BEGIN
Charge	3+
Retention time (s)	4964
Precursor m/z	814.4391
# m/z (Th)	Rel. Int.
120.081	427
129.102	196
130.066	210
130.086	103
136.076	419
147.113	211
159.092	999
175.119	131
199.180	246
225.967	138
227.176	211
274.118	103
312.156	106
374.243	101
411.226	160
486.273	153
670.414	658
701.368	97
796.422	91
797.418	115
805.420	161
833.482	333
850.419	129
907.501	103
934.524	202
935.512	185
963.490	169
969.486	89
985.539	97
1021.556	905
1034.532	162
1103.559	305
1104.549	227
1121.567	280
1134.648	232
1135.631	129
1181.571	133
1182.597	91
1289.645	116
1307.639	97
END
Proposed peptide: LLFAGGM(+15.99)SGIASWISTYPVDVIK (prob. 90%)
Formula: C114H177N25O32S
Theoretical neutral mass: 2440.2712 Da
Observed mass: 2440.295 Da
Matched peaks: y1+ at 147.113 | y6+ at 670.414 | y7+ at 833.482 | y8+ at 934.524 | y9+ at 1021.556 | y10+ at 1134.648 | b2+ at 227.176 | b3+ at 374.243 | b9+ at 850.419 | b10+ at 963.490 | b11+ at 1034.532 | b12+ at 1121.567 | b13+ at 1307.639 | y1-H2O+ at 129.102 | y1-NH3+ at 130.086 | b12-H2O+ at 1103.559 | b13-H2O+ at 1289.645 | a2+ at 199.180 | internal SW at 274.118 | internal PVD at 312.156 | internal PVDV at 411.226 | imm. F at 120.081 | imm. Y at 136.076 | imm. W at 159.092

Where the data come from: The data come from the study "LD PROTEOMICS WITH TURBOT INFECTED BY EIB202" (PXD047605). Sample organism: Scophthalmus maximus. Sample details: material: liver lipid droplets; time: 48 hours post-injection; treatment: PBS injection (control). Digest: trypsin. For these measurements the instrument was Q Exactive HF and fragmentation was done by HCD.